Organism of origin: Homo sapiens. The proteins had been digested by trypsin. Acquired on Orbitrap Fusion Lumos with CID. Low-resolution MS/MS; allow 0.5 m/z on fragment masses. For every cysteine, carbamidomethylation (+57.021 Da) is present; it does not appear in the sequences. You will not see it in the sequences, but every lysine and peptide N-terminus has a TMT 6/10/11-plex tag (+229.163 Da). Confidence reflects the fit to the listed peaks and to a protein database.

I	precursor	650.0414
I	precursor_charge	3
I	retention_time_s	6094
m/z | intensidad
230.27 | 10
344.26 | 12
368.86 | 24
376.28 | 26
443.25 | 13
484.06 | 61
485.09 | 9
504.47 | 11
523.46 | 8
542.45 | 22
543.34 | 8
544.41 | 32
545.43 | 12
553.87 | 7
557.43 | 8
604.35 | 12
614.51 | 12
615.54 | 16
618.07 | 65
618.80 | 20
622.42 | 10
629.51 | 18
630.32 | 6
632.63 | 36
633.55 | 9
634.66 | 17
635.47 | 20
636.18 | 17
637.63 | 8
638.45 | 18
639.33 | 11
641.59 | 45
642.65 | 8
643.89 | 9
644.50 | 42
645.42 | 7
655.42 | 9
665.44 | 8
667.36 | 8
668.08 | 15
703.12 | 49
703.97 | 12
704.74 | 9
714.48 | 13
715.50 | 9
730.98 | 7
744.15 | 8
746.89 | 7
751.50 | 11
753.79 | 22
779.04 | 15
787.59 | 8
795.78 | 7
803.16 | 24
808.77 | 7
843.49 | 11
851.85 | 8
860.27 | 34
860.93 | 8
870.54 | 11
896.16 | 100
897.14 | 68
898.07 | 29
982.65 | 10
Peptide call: NVVLPTETEVAPAK plus a sodium ion in place of a proton (+21.982 Da), site not determined - 90%
Source protein: Microtubule-associated protein 4 (MAP4, P27816); Protein positions: 333-346; Protein's organism: Homo sapiens
Identified fragments: 344.26 -> b(1) | 376.28 -> y(1) | 443.25 -> b(2) | 484.06 -> y(7)^2 | 542.45 -> b(3) or b(8)^2 | 544.41 -> y(3) | 545.43 -> y(3)+i | 615.54 -> y(4) | 618.07 -> b(9)^2 | 637.63 -> b(4)-18 | 638.45 -> b(4)-17 or y(10)-18^2 | 644.50 -> prec-18^3 | 655.42 -> b(4) | 667.36 -> b(10)^2 | 703.12 -> b(11)^2 | 714.48 -> y(5) | 751.50 -> b(12)^2 | 753.79 -> y(12)^2 | 803.16 -> y(13)^2 | 982.65 -> b(7)